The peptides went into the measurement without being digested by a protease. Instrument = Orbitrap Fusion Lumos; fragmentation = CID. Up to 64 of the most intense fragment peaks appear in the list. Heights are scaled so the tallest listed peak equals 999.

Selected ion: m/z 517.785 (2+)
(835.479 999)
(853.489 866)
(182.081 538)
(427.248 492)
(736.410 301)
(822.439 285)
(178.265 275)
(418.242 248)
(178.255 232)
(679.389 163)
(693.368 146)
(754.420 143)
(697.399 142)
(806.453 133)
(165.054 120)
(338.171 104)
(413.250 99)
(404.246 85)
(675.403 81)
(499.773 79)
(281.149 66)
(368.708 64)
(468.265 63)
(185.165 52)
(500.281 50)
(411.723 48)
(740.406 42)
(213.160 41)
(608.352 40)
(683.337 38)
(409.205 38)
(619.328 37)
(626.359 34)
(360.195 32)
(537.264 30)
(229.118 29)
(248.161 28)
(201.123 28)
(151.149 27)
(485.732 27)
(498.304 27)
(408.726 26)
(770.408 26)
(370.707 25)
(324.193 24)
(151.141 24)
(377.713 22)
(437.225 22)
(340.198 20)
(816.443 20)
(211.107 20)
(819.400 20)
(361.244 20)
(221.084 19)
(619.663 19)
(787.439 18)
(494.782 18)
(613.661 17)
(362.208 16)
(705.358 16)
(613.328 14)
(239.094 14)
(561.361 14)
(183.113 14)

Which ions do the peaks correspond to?
y1 = 182.081 | y2 = 281.149 | y3 = 338.171 | y4 = 409.205 | y5 = 537.264 | y6 = 693.368 | y7 = 806.453 | b2 = 229.118 | b4 = 498.304 | b5 = 626.359 | b6 = 697.399 | b7 = 754.420 | b7^2 = 377.713 | b8 = 853.489 | b8^2 = 427.248 | b2-H2O = 211.107 | b3-H2O = 324.193 | b5-H2O = 608.352 | b6-H2O = 679.389 | b6-H2O^2 = 340.198 | b7-H2O = 736.410 | b7-H2O^2 = 368.708 | b8-H2O = 835.479 | b8-H2O^2 = 418.242 | a2 = 201.123 | int(VI-CO) = 185.165 | int(VI) = 213.160

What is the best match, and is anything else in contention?
EVIRQAGVY - 99%

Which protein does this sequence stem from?
Cytosolic 5'-nucleotidase 3A (NT5C3A, Q9H0P0), residues 212 to 220.

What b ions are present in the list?
b2, b4, b5, b6, b7 and b8.

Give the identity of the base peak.
Ion: b8-H2O. m/z: 835.479. Corresponds to the first 8 residues (EVIRQAGV), charge 1+ after loss of water.

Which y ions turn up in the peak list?
y1, y2, y3, y4, y5, y6 and y7.